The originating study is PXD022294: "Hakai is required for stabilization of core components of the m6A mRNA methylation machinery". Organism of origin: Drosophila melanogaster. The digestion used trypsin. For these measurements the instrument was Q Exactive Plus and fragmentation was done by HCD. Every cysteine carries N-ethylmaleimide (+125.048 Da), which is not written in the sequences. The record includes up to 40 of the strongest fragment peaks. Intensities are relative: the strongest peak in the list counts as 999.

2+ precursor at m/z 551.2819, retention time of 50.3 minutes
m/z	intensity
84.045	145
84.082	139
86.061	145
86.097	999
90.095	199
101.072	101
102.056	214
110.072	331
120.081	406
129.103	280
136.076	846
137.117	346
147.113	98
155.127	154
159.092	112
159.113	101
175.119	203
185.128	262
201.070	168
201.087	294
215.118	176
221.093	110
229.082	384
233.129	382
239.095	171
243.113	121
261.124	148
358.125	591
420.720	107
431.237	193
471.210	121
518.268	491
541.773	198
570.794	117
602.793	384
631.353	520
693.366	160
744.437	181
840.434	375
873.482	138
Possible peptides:
  [+42.0106]-GEEILSGAQR: 85%
Modified residues: acetylation on the N-terminus | Formula: C45H76N14O18 | Calculated monoisotopic mass: 1100.5462 Da | Intensity explained: 43% | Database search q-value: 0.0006 | Order not fixed by the main ion series: G1-E2, G7-Q9
Fragment ions:
- 84.05: immonium E-H2O
- 86.10: immonium L/I
- 101.07: immonium Q
- 102.06: immonium E
- 175.12: y1
- 201.09: a2
- 229.08: b2
- 358.13: b3
- 431.24: y4
- 471.21: b4
- 518.27: y5
- 631.35: y6
- 744.44: y7
- 873.48: y8